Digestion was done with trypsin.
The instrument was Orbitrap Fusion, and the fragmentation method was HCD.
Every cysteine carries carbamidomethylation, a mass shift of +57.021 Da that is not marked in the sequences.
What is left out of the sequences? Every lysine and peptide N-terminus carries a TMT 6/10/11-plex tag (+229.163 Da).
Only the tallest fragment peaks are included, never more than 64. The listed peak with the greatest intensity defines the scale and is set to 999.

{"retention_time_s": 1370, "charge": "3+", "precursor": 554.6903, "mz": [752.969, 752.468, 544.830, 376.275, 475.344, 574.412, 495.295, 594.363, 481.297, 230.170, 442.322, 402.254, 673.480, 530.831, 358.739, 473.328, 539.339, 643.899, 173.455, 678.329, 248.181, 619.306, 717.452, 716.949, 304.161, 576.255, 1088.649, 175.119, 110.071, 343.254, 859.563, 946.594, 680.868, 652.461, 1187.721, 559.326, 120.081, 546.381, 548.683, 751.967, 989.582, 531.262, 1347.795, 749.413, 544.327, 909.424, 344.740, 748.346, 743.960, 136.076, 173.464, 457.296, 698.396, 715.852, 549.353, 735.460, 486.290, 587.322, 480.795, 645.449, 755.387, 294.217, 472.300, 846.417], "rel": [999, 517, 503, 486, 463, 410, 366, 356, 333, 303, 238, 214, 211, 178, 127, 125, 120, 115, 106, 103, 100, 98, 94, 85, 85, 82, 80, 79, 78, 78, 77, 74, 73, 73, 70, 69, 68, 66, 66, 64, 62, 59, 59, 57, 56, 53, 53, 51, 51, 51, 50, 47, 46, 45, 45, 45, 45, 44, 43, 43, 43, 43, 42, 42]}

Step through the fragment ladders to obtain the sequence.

The precursor m/z of 554.6903 at charge 3+ translates to a neutral mass of 1661.049 Da.

y fragments, read from the C-terminus, starting with one water and one proton (19.018):
y1 376.275: +357.257 = K(+229.16)
y2 475.344: +99.069 = V
y3 574.412: +99.068 = V
y4 673.480: +99.068 = V
y5 859.563: +186.083 = W
y6 946.594: +87.031 = S
Delta mass, final y ion to intact peptide (MH+): 715.46 = a gap that fits E + K(+229.16), after taking off the terminal +229.16 (order open)

b series, reading in from the N-terminus, initial value a proton (1.007):
b 989.582: +988.575 = an open gap
b 1088.649: +99.067 = V
b 1187.721: +99.072 = V
Remainder from the last b ion to MH+ minus water: 456.32 = a gap that fits K(+229.16) + V (order open)

These steps get as far as [gap 715.46]SWVVVK, leaving the gaps open.

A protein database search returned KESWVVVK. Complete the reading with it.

(tmt)-K(tmt)E weighs 715.463, for the gap of 715.46.
Its calculated mass is 1661.048 Da, and the precursor gives 1661.049.

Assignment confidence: firm, 99%
Annotated peaks: 230.170 [tag ion] | 294.217 [b1++] | 358.739 [b2++] | 376.275 [y1+] | 402.254 [b3++] | 475.344 [y2+] | 486.290 [b4-H2O++] | 495.295 [b4++] | 544.830 [b5++] | 548.683 [prec-H2O+++] | 574.412 [y3+] | 594.363 [b6++] | 643.899 [b7++] | 673.480 [y4+] | 859.563 [y5+] | 946.594 [y6+] | 989.582 [b4+] | 1088.649 [b5+] | 1187.721 [b6+]